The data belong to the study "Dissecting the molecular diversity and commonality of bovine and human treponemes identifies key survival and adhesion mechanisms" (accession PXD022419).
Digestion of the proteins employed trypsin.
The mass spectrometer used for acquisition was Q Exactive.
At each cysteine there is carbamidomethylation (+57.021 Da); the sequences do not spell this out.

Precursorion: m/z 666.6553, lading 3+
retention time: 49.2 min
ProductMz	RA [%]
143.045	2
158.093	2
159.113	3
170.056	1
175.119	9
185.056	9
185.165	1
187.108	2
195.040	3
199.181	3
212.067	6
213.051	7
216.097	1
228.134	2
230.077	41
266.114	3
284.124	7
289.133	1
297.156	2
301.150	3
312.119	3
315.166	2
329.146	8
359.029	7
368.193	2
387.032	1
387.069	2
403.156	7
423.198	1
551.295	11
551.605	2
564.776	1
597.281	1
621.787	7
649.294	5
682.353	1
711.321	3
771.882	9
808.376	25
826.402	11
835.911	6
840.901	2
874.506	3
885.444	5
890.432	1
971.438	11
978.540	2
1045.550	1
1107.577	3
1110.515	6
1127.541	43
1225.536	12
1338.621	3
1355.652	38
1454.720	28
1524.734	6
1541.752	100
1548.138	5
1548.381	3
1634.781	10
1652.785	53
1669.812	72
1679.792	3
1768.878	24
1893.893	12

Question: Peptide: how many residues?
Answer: 16 residues in total.

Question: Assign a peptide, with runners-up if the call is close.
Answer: DNVQSVIDRYPNYQMR (99%)

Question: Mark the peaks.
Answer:
1541.75  y12+
1669.81  y13+
1652.79  y13-NH3+
1127.54  y8+
230.08  b2+
1355.65  y10+
1454.72  y11+
808.38  y6+
1768.88  y14+
1225.54  y9-NH3+
971.44  y7+
826.40  y13-H2O++
175.12  y1+
329.15  b3+
621.79  y9++
213.05  b2-NH3+
1110.52  y8-NH3+
212.07  b2-H2O+
1524.73  y12-NH3+
1338.62  y10-NH3+
301.15  a3+
312.12  b3-NH3+
159.11  int(SV-CO)
711.32  y5+
228.13  int(VQ)
297.16  int(VQS-H2O)
187.11  int(SV)
315.17  int(VQS)
158.09  y1-NH3+
216.10  int(QS)
597.28  y4+
289.13  y2-NH3+

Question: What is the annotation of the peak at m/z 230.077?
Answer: The peak at m/z 230.077 is assigned to b2+, which represents the first 2 residues (DN), charge 1+.